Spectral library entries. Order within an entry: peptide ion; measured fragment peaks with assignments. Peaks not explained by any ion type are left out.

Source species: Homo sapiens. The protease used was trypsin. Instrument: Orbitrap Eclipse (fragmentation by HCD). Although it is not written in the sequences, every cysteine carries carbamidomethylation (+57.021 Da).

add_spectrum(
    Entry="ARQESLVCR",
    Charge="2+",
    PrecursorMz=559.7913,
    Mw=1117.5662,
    mass_to_charge=[84.045, 86.097, 101.072, 102.056, 112.088, 133.044, 158.093, 175.119, 211.119, 228.146, 258.109, 318.124, 335.150, 434.219, 437.216, 485.250, 515.760, 550.787, 572.281, 634.335, 685.364, 756.438, 763.378, 784.432, 874.407, 891.436, 944.462],
    rel=[29, 95, 46, 19, 29, 31, 19, 100, 71, 35, 16, 49, 22, 15, 14, 22, 28, 16, 14, 54, 37, 27, 39, 50, 15, 67, 17],
    ann=["imm. E-H2O", "imm. L/I", "imm. Q", "imm. E", "imm. R-NH3", "imm. C(cam)", "y1-NH3", "y1", "b2-NH3", "b2", "int(QE)", "y2-NH3", "y2", "y3", "y7-H2O^2", "b4", "y8-NH3^2", "p-H2O^2", "b5", "y5", "b6", "a7", "y6", "b7", "y7-NH3", "y7", "b8"]
)
Estimated confidence: very strong